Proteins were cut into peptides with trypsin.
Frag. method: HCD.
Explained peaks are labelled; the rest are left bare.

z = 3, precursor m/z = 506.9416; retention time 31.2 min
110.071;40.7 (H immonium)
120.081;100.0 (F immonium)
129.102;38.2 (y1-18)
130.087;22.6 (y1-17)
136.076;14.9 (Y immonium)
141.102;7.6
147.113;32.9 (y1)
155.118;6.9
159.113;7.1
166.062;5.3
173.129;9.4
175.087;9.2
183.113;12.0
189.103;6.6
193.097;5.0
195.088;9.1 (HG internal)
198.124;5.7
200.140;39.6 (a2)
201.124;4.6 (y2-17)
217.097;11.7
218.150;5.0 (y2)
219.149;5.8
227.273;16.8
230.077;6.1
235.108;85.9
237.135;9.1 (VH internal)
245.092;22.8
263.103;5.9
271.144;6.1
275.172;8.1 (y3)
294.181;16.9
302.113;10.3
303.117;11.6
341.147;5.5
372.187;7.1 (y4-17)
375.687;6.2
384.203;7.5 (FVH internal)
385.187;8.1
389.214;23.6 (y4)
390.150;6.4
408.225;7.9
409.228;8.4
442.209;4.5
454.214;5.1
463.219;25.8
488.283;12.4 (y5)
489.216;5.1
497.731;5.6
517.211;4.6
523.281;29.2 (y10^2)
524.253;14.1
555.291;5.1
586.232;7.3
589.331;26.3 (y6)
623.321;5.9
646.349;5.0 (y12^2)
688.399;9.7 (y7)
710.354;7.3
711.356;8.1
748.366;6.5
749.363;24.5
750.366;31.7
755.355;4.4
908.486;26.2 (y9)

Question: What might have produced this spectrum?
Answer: NLFVHGYVTVNGAK (99%)